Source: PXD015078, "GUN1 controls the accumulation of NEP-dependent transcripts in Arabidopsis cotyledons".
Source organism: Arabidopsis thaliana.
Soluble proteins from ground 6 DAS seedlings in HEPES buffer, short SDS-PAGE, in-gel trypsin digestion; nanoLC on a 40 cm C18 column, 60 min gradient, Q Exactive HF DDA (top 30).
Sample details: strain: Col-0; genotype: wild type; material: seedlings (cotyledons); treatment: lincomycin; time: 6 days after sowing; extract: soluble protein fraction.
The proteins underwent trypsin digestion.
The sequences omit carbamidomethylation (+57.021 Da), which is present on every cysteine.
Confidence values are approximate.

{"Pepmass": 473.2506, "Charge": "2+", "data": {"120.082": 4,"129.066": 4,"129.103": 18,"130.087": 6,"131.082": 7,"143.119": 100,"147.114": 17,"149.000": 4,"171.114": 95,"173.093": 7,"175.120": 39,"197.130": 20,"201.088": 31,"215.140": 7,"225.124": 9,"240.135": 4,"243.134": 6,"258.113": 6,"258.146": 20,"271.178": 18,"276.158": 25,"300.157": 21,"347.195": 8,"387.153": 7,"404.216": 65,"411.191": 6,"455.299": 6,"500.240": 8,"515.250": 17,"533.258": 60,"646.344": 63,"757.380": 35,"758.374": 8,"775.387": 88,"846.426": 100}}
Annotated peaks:
y1 +K 147.114
y2 +E 276.158
y3 +A 347.195
y4 +G 404.216
y5 +E 533.258
y6 +I 646.344
y7 +E 775.387
y8 +A 846.426
b2 +VA 171.114
b3 +E 300.157
y1-H2O 129.103
y1-NH3 130.087
y2-H2O 258.146
y5-H2O 515.250
y7-H2O 757.380
a2 143.119
int GA 129.066
int AE-CO 173.093
int AE 201.088
int EI-CO 215.140
int EI-H2O 225.124
int EI 243.134
int EGAE 387.153
Call: VAEIEGAEK 0.99
Monoisotopic mass: 944.4815 Da
Intensity explained: 86%
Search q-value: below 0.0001
Source protein: T-complex protein 1 subunit beta (CCT2, Q940P8)
Position in protein: 259-267
Protein's organism: Arabidopsis thaliana
Residues the ladder does not order: none